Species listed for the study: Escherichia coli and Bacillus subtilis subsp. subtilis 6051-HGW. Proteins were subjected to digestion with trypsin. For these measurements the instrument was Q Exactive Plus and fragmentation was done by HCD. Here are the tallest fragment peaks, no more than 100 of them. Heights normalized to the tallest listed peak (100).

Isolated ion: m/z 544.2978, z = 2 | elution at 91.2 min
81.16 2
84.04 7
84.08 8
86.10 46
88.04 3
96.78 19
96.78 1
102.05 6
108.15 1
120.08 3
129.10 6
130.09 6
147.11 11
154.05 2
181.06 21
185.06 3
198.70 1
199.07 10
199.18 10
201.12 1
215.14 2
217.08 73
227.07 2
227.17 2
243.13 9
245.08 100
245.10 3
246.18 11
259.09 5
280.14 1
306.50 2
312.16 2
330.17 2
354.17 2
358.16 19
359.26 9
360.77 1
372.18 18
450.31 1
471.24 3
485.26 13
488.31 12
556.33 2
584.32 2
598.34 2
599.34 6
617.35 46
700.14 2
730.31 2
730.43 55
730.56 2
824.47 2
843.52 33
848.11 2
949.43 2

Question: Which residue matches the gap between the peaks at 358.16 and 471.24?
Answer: Observed 113.08, residue mass 113.08, matched to leucine or isoleucine (L/I).

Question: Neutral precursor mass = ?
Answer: With 1.00728 as the proton mass, (m/z − 1.00728) × 2 = 1086.581 Da.

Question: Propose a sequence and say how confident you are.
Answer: DELIEELVK (confidence 99%)

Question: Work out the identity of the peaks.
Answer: 84.04 (imm(E-H2O)) | 84.08 (imm(K-NH3)) | 86.10 (imm(L/I)) | 88.04 (a1) | 102.05 (imm(E)) | 129.10 (y1-H2O) | 130.09 (y1-NH3) | 147.11 (y1) | 199.18 (int(LI-CO)) | 215.14 (int(EL-CO)) | 217.08 (a2) | 227.07 (b2-H2O) | 227.17 (int(LI)) | 243.13 (int(EL)) | 245.08 (b2) | 246.18 (y2) | 259.09 (int(EE)) | 330.17 (a3) | 354.17 (int(IEE-H2O)) | 358.16 (b3) | 359.26 (y3) | 372.18 (int(IEE)) | 471.24 (b4) | 485.26 (int(ELIE)) | 488.31 (y4) | 599.34 (y5-H2O) | 617.35 (y5) | 730.43 (y6) | 843.52 (y7)

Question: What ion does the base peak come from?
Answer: It is b2 at m/z 245.08: the first 2 residues (DE), charge 1+.

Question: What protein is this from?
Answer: UPF0297 protein YrzL (yrzL, Q7WY61, Bacillus subtilis), residues 71 to 79.

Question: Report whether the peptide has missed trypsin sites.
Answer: No, none.